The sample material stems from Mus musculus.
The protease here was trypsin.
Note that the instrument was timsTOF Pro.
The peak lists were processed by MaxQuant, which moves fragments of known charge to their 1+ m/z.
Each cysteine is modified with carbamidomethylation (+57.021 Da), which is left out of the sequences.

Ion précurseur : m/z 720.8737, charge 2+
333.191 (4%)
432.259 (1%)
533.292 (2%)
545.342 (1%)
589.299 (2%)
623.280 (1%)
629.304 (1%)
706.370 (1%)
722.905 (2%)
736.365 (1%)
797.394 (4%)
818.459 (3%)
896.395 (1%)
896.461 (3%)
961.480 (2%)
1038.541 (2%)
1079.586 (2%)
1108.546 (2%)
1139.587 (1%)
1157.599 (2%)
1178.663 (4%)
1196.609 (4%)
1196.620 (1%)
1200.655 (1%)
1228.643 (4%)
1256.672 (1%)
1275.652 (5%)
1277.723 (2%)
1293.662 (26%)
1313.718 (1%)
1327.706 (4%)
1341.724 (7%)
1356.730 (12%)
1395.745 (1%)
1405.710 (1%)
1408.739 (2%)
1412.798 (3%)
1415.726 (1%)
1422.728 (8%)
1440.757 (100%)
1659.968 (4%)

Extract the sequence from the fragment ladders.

Converting the precursor at m/z 720.8737 (2+) to neutral mass gives 1439.733 Da.

y ladder as read from the C-terminus, with water plus a proton (19.018) as the base:
y2 333.191: +314.173 = perhaps K + W (order unknown)
y3 432.259: +99.068 = V
y4 545.342: +113.083 = L/I
y6 818.459: +273.117 = perhaps C(+57.02) + L/I, or S + W (order unknown)
y8 1038.541: +220.082 = perhaps G + Y (order unknown)
y9 1139.587: +101.046 = T
y10 1196.609: +57.022 = G
y11 1293.662: +97.053 = P
From: last y ion; to: whole peptide (MH+); difference: 147.08 = F

The b-ion series, read from the N-terminus, with a start of 1.007 (one proton):
b ion 623.280: +622.273 = an open gap
b ion 736.365: +113.085 = L/I
b ion 896.395: +160.030 = C(+57.02)
b ion 1108.546: +212.151 = perhaps L/I + V (order unknown)
Remaining mass between the last b ion and MH+ - H2O: 314.18 = perhaps K + W (order unknown)

Together the steps give FPGT[220.082 Da]LCLV[314.173 Da], with each open stretch written as its mass. L stands for leucine or isoleucine, which have the same mass.

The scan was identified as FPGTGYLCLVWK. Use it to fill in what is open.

GY weighs 220.085, for the gap of 220.082.
WK weighs 314.174, for the gap of 314.173.
Calculated mass 1439.727 Da; observed 1439.733 Da.

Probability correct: 99%
Annotated peaks: 1293.662 = y11+, 1275.652 = y11-H2O+, 333.191 = y2+, 1196.609 = y10+, 818.459 = y6+, 589.299 = int PGTGYL, 1108.546 = b10+, 1038.541 = y8+, 545.342 = y4+, 736.365 = b7+, 623.280 = b6+, 896.395 = b8+, 1139.587 = y9+, 432.259 = y3+